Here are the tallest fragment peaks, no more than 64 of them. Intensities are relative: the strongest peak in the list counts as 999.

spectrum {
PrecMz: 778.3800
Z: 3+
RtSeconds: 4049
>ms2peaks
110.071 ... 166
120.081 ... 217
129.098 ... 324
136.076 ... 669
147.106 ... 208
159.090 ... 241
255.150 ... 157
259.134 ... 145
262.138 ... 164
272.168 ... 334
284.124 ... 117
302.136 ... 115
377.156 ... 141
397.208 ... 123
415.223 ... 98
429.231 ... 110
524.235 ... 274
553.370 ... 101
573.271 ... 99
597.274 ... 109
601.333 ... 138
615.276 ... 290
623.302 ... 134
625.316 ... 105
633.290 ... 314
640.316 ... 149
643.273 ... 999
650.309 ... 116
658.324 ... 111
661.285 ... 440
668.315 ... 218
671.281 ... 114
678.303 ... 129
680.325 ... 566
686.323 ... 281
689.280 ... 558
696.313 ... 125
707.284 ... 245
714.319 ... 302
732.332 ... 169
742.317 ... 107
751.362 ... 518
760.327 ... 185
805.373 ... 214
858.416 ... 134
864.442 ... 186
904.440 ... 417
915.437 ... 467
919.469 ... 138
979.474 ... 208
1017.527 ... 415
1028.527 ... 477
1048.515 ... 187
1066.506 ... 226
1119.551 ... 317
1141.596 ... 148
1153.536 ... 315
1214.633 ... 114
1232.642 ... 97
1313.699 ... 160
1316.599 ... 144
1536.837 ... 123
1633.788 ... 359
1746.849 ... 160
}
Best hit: AKFDVDEVLYSSDLAGVFDDK
Match confidence: very strong
Formula: C105H157N23O37
Calculated mass: 2332.1111 Da
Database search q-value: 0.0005
Residues the ladder does not order: A1-E7, F18-D19, D20-K21
Peaks accounted for: 136.076 (Imm-Y), 680.325 (y6), 751.362 (y7), 904.440 (b8), 1017.527 (b9), 1153.536 (y11), 524.235 (y4), 1066.506 (y10), 120.081 (Imm-F), 805.373 (b7), 979.474 (y9), 864.442 (y8), 262.138 (y2), 1316.599 (y12), 623.302 (y5), 658.324 (b6-H2O)
Probable second peptide in the scan: VDSIIIGGGMAFTFK, 2+, precursor 778.41. Ions: 302.136 (b3), 858.416 (y8), 915.437 (y9), 1028.527 (y10)

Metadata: The protease used was trypsin.